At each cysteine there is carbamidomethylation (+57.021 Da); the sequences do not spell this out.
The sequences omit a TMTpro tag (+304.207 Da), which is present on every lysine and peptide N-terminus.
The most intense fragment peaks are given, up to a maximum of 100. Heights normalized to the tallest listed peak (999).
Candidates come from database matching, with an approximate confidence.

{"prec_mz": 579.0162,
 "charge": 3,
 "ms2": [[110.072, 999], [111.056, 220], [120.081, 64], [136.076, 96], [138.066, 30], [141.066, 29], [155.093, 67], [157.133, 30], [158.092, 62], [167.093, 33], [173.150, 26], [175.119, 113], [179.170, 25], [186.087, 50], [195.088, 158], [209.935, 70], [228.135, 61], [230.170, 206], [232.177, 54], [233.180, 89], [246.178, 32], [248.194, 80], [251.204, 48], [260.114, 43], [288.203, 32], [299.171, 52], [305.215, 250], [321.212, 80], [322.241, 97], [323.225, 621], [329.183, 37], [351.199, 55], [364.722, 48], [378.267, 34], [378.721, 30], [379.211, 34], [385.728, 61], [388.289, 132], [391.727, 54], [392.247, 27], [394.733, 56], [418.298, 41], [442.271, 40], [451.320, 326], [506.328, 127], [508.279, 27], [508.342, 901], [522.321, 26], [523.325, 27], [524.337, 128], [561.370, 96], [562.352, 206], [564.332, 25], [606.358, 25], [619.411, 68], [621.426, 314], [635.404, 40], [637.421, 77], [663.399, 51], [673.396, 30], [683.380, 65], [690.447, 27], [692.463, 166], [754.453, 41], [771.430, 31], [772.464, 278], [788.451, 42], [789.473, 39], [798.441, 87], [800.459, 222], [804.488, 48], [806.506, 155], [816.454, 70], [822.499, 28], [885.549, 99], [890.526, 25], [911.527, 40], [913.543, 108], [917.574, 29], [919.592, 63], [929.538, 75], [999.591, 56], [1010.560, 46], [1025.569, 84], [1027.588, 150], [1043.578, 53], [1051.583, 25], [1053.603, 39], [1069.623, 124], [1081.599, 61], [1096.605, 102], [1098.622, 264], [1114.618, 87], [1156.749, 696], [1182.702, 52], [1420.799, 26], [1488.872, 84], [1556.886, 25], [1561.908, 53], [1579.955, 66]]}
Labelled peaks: none
Rank 1: unidentified

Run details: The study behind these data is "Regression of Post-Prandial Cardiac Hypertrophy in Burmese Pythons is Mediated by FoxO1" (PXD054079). This sample is of Python bivittatus origin. Experimental condition: material: heart ventricle tissue; mixed: pooled feeding timepoints (TMT multiplex). The sample was digested using trypsin. Instrument | Q Exactive HF-X. Fragment peaks have been charge-reduced to 1+ wherever their charge could be determined.